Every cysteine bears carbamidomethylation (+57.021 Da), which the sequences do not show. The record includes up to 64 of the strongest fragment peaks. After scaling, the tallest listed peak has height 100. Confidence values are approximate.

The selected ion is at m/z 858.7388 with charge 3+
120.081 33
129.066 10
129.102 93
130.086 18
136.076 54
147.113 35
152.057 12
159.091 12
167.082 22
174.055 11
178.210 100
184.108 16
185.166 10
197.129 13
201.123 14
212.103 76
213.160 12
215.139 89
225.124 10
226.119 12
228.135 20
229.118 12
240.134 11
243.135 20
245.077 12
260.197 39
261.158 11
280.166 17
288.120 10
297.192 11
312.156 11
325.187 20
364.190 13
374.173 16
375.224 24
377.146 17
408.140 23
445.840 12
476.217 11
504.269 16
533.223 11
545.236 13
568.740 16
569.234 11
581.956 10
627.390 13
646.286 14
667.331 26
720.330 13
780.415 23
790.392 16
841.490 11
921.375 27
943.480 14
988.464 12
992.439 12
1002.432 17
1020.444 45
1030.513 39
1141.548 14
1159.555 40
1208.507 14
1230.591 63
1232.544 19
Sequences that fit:
1) N[+0.9840]DKW[+15.9949]TGW[+15.9949]VPNIAESYLYEDIK - secure
Modifications: deamidation on N1, oxidation on W4 and oxidation on W7
Elemental formula: C118H168N26O39
Mass error: -0.6 ppm
Interpreted peaks:
* 129.10 = y1-H2O
* 130.09 = y1-NH3
* 136.08 = Imm-Y
* 147.11 = y1
* 159.09 = Imm-W
* 260.20 = y2
* 288.12 = AES internal
* 325.19 = PNI internal
* 364.19 = SYL internal
* 375.22 = y3
* 408.14 = YED internal
* 504.27 = y4
* 667.33 = y5
* 780.42 = y6
* 921.38 = b7
* 943.48 = y7
* 992.44 = a8
* 1002.43 = b8-H2O
* 1020.44 = b8
* 1030.51 = y8
* 1141.55 = y9-H2O
* 1159.56 = y9
* 1230.59 = y10

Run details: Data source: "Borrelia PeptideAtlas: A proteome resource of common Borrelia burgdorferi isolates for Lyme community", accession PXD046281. The sample comes from Borreliella burgdorferi. Experimental condition: run type: fraction series; strain: B31-5A4; extract: total proteome, high pH reversed-phase fractionation; fraction: fraction 3.